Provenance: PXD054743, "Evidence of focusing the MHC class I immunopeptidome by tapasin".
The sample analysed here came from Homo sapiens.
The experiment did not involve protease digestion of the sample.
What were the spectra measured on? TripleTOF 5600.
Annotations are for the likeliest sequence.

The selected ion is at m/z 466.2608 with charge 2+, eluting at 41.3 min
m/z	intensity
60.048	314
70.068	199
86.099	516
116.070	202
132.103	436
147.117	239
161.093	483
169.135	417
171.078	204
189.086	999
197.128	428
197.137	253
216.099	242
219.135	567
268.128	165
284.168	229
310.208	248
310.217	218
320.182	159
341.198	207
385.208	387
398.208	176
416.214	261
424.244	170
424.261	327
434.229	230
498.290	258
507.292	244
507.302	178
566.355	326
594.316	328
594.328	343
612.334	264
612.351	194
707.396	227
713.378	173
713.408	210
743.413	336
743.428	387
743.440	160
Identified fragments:
70.068,P immonium
86.099,L/I immonium
132.103,y1
161.093,a2
169.135,internal-PV-CO
171.078,b2-H2O
189.086,b2
197.128,internal-PV
216.099,internal-NT
219.135,y2
268.128,b3-H2O
320.182,y3
385.208,b4
416.214,y4-H2O
434.229,y4
498.290,b5
594.328,b6-H2O
612.334,b6
713.378,b7
743.428,y7
Best hit: TSPVINTSL
How sure: near certain
Modifications: none
Explained intensity: 60%
Bond coverage: 6 of 8
Organism: Homo sapiens
Order taken from the database: T1-S2, P3-V4